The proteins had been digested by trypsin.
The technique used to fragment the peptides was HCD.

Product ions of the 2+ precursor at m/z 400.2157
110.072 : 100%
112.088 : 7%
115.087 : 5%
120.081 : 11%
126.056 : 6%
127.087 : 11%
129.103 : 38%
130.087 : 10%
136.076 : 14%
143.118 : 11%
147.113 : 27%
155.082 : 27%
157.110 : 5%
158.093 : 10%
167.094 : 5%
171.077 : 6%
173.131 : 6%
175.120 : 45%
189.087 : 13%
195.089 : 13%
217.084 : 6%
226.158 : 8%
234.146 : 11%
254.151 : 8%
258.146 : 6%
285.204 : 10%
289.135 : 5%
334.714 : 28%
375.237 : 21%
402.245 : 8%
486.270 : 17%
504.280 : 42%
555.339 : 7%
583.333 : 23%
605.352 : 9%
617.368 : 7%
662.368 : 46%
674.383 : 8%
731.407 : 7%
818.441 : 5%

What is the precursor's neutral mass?
798.417 Da, where the mass equals 2 times (m/z − 1.00728).

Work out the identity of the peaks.
175.120: y1 +R, 605.352: y5, 662.368: y6 +G, 195.089: b2 +HG, 157.110: y1-18, 158.093: y1-17, 289.135: y2-17, 167.094: a2, 258.146: internal GSL, 110.072: Imm-H, 112.088: Imm-R-17

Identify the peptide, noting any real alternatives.
HGSLVMR
Confidence: 90%
Likely co-fragmented peptide: RKPSGGIESLR (3+), giving 285.204: b2, 375.237: y3, 504.280: y4, 583.333: b6, 674.383: y6, 731.407: y7, 818.441: y8